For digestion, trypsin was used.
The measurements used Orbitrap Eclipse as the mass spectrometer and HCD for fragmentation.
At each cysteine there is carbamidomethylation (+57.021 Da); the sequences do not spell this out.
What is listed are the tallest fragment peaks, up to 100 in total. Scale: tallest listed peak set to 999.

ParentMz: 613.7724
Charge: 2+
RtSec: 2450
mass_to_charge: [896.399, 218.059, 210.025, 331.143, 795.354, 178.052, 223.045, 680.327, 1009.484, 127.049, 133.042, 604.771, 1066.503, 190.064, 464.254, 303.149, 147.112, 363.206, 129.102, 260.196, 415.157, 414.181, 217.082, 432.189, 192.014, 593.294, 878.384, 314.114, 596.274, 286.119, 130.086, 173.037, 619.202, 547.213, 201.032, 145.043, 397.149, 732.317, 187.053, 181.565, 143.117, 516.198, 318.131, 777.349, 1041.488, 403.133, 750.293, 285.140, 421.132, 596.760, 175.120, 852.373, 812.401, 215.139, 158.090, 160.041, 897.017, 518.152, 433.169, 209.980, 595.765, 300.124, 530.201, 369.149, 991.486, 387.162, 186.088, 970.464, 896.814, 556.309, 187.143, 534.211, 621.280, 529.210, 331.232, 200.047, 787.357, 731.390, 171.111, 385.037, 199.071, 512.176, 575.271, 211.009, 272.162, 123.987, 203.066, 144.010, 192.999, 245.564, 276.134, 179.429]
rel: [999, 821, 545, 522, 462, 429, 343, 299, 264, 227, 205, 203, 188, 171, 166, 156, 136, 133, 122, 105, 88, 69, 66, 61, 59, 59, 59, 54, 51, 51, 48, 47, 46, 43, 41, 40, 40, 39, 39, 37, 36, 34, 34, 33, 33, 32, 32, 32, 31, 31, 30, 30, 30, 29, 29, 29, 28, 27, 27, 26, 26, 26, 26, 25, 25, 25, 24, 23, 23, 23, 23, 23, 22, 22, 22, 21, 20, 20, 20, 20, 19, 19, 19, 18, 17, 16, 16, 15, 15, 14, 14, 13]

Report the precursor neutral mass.
1225.530 Da, calculated as (m/z − 1.00728) × 2.

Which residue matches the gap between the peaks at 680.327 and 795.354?
For a gap of 115.027, the match is aspartate (D), with residue mass 115.027.

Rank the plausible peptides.
#1 GITCDIGSM[Oxidation]EK 0.95

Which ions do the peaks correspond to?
{"y7": 795.354, "y6": 680.327, "C(cam) immonium": 133.042, "parent-H2O^2+": 604.771, "y1": 147.112, "y1-H2O": 129.102, "b4-H2O": 414.181, "b4": 432.189, "y1-NH3": 130.086, "b5": 547.213, "a2": 143.117, "y7-H2O": 777.349, "b5-H2O": 529.210, "b2": 171.111, "b3": 272.162}

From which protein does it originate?
ATP-binding cassette sub-family C member 2 (ABCC2, Q92887), residues 1319 to 1329.

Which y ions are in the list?
y1, y6 and y7.

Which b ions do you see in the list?
b2, b3, b4 and b5.

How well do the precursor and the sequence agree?
The calculated value is m/z 613.7732, and the resulting error is -1.3 ppm.